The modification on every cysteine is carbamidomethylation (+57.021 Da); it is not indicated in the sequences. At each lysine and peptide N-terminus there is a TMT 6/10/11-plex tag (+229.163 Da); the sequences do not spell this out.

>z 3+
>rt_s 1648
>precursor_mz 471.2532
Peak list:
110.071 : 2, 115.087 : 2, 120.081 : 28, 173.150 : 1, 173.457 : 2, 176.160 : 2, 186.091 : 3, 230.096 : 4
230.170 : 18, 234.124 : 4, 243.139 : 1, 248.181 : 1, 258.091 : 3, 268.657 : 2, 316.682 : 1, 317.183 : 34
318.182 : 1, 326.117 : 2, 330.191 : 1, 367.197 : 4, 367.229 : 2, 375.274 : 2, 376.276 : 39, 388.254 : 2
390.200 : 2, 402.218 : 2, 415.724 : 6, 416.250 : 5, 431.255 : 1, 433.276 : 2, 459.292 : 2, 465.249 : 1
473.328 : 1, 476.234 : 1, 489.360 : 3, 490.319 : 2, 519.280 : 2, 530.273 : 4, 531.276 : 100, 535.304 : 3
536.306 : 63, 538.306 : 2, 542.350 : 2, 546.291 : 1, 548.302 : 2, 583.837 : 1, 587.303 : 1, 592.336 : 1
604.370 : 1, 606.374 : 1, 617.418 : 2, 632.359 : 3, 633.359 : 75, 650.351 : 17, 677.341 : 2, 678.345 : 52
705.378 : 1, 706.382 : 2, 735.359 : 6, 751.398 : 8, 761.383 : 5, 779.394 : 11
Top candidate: WDFTPCK, near certain
Elemental formula: C60[13C]8H100N12[15N]2O16S | Theoretical neutral mass: 1410.7372 Da | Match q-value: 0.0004 | Taxon: Homo sapiens
Fragment annotation: 376.276 y1, 536.306 y2, 268.657 y2^2+, 633.359 y3, 317.183 y3^2+, 416.250 b1, 531.276 b2, 678.345 b3, 779.394 b4, 519.280 y2-17, 761.383 b4-18, 388.254 a1, 650.351 a3, 751.398 a4, 465.249 precursor-18^3+, 230.096 int(PC-28), 258.091 int(PC), 120.081 immonium F, 230.170 tag ion

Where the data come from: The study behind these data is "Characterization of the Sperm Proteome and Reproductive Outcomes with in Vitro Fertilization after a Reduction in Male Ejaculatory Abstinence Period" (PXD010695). The sample originates from Homo sapiens. Sample conditions: material: sperm from semen; clinical group: normal. Digest: trypsin. The measurements used Orbitrap Fusion as the mass spectrometer and HCD for fragmentation.